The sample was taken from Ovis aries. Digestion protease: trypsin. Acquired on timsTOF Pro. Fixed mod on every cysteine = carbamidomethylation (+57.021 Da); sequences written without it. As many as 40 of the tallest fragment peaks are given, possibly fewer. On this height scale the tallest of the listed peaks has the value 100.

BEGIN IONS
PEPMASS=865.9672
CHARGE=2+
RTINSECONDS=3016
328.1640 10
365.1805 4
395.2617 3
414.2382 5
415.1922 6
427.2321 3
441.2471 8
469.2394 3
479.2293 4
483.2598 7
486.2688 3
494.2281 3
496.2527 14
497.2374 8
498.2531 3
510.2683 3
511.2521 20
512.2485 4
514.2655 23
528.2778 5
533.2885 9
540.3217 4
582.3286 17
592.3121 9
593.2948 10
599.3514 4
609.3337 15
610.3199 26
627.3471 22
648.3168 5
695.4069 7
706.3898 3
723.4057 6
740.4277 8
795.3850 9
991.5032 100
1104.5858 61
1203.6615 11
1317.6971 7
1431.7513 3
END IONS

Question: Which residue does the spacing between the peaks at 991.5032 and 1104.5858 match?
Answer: The match is leucine or isoleucine (L/I): gap 113.0826, residue mass 113.0841.

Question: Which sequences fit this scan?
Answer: ISVNNVLPVFDNLMR
Confidence: 99%

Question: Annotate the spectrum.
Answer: internal-VNN = 328.1640, b4 = 414.2382, internal-SVNN = 415.1922, internal-VNNV = 427.2321, internal-NNVL = 441.2471, y8^2 = 496.2527, b5-H2O = 510.2683, b5-NH3 = 511.2521, b5 = 528.2778, y4 = 533.2885, a6 = 599.3514, b6-H2O = 609.3337, b6-NH3 = 610.3199, b6 = 627.3471, y5 = 648.3168, b7-NH3 = 723.4057, b7 = 740.4277, y6 = 795.3850, y8 = 991.5032, y9 = 1104.5858, y10 = 1203.6615, y11 = 1317.6971, y12 = 1431.7513

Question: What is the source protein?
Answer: Cathepsin D (CTSD, Q9MZS8), residues 179 to 193; the same sequence is also encoded elsewhere (other genes: 1).

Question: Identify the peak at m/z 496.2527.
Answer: m/z 496.2527 is assigned as y8^2, that is, the last 8 residues (PVFDNLMR), charge 2+.

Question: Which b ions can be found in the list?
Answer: b4, b5, b6 and b7.

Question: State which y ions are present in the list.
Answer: y4, y5, y6, y8, y9, y10, y11 and y12.